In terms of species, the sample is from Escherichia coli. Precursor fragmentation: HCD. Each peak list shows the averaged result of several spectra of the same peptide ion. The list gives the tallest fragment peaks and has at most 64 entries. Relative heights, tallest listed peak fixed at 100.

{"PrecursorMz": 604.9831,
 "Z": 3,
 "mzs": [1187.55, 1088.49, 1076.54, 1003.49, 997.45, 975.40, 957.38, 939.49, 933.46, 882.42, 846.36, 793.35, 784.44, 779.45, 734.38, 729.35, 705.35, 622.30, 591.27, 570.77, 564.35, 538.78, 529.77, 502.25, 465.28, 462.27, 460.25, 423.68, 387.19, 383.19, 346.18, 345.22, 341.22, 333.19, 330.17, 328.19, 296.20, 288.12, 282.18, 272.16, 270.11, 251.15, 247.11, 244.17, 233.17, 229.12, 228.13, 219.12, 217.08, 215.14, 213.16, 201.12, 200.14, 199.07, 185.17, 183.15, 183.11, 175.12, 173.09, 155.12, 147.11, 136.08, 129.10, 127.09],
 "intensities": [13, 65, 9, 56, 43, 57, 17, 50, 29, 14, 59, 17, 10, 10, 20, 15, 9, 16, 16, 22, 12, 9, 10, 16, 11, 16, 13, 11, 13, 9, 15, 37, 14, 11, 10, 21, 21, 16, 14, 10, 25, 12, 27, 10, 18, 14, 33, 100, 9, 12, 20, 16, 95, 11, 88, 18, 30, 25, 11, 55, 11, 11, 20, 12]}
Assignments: y1 (175.12), y3 (345.22), y4 (460.25), y5 (591.27), y7 (793.35), y9 (1003.49), y9^2+ (502.25), y10^2+ (570.77), y13^2+ (734.38), b2 (247.11), b3 (346.18), b2-64 (183.11), b3-64 (282.18), a2 (219.12), int(TLIH) (465.28)
Hits: {"M[Oxidation]VVTLIHPIAMD[Oxidation]DGLR": "very strong, 99%"}
Modified residues: oxidation on M1 and oxidation on D12
Chemical formula: C78H133N21O24S2
Calculated monoisotopic mass: 1811.9274 Da
Stretches of unproven order: M1-V2, T4-I6, P8-I9, A10-M11, G14-L15